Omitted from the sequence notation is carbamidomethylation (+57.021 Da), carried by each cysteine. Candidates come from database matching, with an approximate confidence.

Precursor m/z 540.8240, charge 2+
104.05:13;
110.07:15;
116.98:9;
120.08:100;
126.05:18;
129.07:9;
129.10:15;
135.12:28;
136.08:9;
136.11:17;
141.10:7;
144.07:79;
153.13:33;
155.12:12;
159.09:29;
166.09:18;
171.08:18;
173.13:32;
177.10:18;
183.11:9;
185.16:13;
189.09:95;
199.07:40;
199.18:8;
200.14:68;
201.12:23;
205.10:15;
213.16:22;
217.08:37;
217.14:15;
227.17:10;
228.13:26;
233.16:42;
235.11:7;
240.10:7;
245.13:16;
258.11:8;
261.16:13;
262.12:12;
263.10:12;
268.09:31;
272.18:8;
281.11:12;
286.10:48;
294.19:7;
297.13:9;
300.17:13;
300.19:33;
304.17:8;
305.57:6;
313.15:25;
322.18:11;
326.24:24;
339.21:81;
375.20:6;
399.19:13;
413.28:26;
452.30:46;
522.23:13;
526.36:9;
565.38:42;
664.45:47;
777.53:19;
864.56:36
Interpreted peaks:
mz,ion
135.12,y1-H2O+
136.11,y1-NH3+
153.13,y1+
159.09,Imm-W
189.09,a2+
199.07,b2-H2O+
217.08,b2+
286.10,b3-H2O+
300.19,internal-SLV
322.18,y2-NH3+
326.24,internal-LVI
339.21,y2+
399.19,b4-H2O+
413.28,internal-SLVI
452.30,y3+
565.38,y4+
664.45,y5+
777.53,y6+
864.56,y7+
Putative IDs:
  DTSLVILWK[Label:13C(6)], probability 99%
Modified residues: a heavy SILAC label on K9 | Molecular formula: C45[13C]6H83N11O14 | Precursor mass error: +1.1 ppm | Share of listed intensity explained: 45% | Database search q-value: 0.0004 | Protein: Myomesin 2 (Myom2, Q14BI5) | Organism: Mus musculus | Precursor neutral mass: 1079.633 Da

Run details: Species: Mus musculus. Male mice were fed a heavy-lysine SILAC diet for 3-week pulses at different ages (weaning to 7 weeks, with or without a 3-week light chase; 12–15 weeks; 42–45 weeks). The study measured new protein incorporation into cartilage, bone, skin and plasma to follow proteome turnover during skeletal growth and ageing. Sample conditions: treatment: pulsed SILAC heavy lysine diet. For digestion, trypsin was used. The peptide ions were fragmented by HCD.